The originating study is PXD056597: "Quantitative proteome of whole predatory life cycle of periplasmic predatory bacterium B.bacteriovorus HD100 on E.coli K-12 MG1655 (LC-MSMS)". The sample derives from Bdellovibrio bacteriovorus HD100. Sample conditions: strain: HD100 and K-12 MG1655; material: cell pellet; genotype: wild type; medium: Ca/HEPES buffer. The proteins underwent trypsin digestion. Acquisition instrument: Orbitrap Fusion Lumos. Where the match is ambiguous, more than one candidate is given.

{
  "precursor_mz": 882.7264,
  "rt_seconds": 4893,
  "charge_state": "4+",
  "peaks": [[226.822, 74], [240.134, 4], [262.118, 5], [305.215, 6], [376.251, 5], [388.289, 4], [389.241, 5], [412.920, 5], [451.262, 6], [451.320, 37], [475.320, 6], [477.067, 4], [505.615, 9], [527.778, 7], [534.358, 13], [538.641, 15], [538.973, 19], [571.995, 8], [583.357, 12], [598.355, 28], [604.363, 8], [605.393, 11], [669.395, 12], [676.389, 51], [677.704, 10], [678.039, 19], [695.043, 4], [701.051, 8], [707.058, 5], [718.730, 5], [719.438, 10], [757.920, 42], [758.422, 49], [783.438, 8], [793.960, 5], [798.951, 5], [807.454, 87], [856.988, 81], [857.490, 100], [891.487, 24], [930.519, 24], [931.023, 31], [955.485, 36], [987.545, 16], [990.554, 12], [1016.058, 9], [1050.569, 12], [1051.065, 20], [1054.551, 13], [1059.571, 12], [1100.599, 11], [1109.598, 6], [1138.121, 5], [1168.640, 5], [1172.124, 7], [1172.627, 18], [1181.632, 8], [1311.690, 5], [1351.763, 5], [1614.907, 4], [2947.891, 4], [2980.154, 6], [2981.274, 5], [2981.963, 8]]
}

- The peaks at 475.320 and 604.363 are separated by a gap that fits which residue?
  The interval measures 129.043 and matches glutamate (E), residue mass 129.043.

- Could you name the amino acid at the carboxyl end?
  It is lysine (K).

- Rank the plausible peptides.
  [+304.2071]-AVEEK[+304.2071]ADYVVFNGSVGSLVGDNAM[+15.9949]K[+304.2071] [confident, 99%]

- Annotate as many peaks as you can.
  {"internal-FN": 262.118, "whole tag": 305.215, "b1": 376.251, "y1": 451.320, "b2": 475.320, "y7++": 527.778, "y2-CH4SO": 534.358, "b5++": 583.357, "y2": 598.355, "b3": 604.363, "y3-CH4SO": 605.393, "y3": 669.395, "b7++": 676.389, "y4-CH4SO": 719.438, "b8++": 757.920, "b8++ isotope": 758.422, "y4": 783.438, "b9++": 807.454, "b10++": 856.988, "b10++ isotope": 857.490, "y6-CH4SO": 891.487, "b11++": 930.519, "b11++ isotope": 931.023, "y6": 955.485, "b12++": 987.545, "y7-CH4SO": 990.554, "b13++": 1016.058, "b14-H2O++": 1050.569, "b14-NH3++": 1051.065, "y7": 1054.551, "b14++": 1059.571, "b15-NH3++": 1100.599, "b17-H2O++": 1172.124, "b17-NH3++": 1172.627, "y10": 1311.690, "b7": 1351.763}

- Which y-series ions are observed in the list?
  y1, y2, y3, y4, y6, y7 and y10.

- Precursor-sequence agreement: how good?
  Error in ppm: -1.0 (calculated m/z 882.7273).

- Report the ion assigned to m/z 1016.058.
  The annotation at m/z 1016.058 is b13++, which stands for the first 13 residues (AVEEKADYVVFNG), charge 2+.

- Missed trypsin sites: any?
  1 found, after K5.